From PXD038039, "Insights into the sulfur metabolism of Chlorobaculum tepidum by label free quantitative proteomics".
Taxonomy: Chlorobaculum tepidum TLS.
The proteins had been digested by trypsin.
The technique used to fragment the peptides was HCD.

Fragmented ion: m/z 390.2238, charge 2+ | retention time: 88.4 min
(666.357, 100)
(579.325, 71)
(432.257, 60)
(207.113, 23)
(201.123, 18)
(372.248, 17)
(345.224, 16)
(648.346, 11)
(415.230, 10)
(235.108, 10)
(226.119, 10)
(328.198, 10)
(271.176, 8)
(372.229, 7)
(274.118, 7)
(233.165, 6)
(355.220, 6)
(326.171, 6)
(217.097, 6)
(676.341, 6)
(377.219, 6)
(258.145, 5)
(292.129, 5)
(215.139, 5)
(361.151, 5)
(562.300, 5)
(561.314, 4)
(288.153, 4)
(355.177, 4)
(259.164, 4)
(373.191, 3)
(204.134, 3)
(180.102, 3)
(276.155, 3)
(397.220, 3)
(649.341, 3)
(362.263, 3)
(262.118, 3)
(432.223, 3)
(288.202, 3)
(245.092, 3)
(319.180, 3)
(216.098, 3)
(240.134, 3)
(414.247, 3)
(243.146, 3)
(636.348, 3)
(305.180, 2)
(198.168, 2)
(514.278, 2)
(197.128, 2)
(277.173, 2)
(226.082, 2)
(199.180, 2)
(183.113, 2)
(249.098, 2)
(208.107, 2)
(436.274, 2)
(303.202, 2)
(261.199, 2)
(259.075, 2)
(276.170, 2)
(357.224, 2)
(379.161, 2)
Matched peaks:
183.113,b2-H2O
201.123,b2
207.113,internal-SF-CO
217.097,internal-SF-H2O
235.108,internal-SF
240.134,internal-SGI-H2O
258.145,internal-SGI
271.176,y2-NH3
274.118,internal-FSG-H2O
288.202,y2
292.129,internal-FSG
328.198,y3-NH3
345.224,y3
379.161,internal-SFSG
414.247,y4-H2O
415.230,y4-NH3
432.257,y4
561.314,y5-H2O
562.300,y5-NH3
579.325,y5
648.346,y6-H2O
666.357,y6
Best match: LSFSGIR (prob. 0.99)
Elemental formula: C35H58N10O10
Calculated monoisotopic mass: 778.4337 Da
Protein: Riboflavin biosynthesis protein RibD (ribD, Q8KEE2)
Residues: 353-359
Species: Chlorobaculum tepidum
Observed mass: 778.433 Da
Order taken from the database: I6-R7